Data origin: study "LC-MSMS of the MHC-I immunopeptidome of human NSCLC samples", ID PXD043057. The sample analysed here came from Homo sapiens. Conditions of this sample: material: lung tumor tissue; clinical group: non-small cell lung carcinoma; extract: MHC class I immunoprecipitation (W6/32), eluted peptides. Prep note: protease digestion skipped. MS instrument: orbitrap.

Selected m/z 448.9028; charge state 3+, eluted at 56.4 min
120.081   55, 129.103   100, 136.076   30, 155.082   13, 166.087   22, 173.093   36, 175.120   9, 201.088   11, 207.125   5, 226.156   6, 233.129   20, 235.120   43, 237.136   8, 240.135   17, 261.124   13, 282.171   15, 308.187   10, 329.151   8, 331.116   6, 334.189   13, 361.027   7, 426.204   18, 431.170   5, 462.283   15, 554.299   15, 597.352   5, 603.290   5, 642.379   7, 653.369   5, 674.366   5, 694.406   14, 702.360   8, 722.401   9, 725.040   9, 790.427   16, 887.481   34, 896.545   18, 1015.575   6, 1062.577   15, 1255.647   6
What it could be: {"AEEKPHVKPYF": "99%"}
PTMs: none
Monoisotopic mass: 1343.6874 Da
Intensity explained: 45%
Bonds covered: 9 of 10
Taxon: Homo sapiens
Residues whose order the peaks leave open: A1-E2
Marked peaks:
120.081,immonium F
136.076,immonium Y
166.087,y1
173.093,a2
201.088,b2
329.151,y2
334.189,PHV internal
426.204,y3
462.283,KPHV internal
554.299,y4
653.369,y5
722.401,PHVKPY internal
790.427,y6
887.481,y7
1015.575,y8
1255.647,y10-H2O